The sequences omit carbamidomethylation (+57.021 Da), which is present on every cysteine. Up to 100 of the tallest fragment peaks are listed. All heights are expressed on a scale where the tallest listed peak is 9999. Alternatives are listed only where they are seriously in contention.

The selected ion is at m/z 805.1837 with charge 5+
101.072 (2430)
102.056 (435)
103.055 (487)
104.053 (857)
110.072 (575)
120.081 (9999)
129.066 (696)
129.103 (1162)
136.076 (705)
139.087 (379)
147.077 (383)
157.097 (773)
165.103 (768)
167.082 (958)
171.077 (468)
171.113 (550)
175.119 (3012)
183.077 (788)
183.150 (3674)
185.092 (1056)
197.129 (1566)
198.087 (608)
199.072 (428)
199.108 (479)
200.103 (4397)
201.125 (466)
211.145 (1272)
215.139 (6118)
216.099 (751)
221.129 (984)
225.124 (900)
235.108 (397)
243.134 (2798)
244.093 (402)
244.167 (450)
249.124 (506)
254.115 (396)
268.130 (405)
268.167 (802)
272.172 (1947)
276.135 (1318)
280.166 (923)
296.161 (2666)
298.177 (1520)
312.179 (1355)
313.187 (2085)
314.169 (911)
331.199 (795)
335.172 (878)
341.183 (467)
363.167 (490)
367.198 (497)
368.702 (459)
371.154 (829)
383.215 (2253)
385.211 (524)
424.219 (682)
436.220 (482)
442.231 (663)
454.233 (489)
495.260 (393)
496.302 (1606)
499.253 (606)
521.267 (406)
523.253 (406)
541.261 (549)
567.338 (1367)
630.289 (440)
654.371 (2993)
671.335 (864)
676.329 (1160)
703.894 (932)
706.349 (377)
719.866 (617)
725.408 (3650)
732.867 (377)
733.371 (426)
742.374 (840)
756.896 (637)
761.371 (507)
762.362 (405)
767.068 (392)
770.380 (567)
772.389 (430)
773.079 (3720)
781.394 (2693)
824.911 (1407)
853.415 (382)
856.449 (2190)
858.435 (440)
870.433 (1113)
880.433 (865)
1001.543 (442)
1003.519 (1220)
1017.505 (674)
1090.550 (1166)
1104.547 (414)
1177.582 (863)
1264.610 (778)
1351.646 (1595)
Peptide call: unassigned
Neutral mass: 4020.882 Da

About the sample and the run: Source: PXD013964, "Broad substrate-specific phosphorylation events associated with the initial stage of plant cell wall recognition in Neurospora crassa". The sample was sourced from Neurospora crassa. Conditions of this sample: strain: FGSC 2489; genotype: wild type; medium: Vogel's salts, pre-grown on 2% sucrose; treatment: D-galacturonic acid + L-rhamnose; dose: 1 mM each; time: 2 minute; extract: IMAC phosphopeptide enrichment. The instrument used was Q Exactive.